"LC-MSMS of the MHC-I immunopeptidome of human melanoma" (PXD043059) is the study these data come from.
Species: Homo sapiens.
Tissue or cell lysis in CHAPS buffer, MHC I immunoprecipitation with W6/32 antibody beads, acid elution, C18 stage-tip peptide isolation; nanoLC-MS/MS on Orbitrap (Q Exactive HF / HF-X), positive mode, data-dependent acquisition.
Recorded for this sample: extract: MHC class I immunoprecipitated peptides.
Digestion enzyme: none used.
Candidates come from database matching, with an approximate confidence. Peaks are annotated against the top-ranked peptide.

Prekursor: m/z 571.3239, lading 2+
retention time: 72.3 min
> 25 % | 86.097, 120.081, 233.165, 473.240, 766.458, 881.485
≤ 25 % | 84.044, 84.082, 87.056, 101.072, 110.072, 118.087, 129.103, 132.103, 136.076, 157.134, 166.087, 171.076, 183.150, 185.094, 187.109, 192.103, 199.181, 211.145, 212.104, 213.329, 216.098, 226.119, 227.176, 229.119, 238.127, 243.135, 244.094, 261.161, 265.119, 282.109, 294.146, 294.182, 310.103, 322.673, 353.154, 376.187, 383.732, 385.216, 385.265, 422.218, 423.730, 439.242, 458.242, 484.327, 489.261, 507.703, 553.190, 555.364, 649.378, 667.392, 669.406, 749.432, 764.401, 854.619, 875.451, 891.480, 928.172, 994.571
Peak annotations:
- 86.097: immonium L/I
- 87.056: immonium N
- 118.087: y1
- 120.081: immonium F
- 183.150: PL-CO internal
- 211.145: PL internal
- 212.104: PN internal
- 229.119: LD internal
- 233.165: a2
- 261.161: b2
- 376.187: b3
- 383.732: y7^2
- 439.242: PNAR internal
- 473.240: b4
- 484.327: y4
- 555.364: y5
- 649.378: PNARPL internal
- 669.406: y6
- 749.432: y7-NH3
- 766.458: y7
- 881.485: y8
- 994.571: y9
Matches:
- FLDPNARPLV 99%
Modifications: none
Calculated monoisotopic mass: 1140.6291 Da
Precursor error: +3.6 ppm
Backbone bonds with an ion: 7 of 9
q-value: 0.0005
Protein: Multifunctional protein CAD (CAD, P27708)
Position in protein: 150-159
Observed mass: 1140.633 Da
Residues the ladder does not order: R7-L9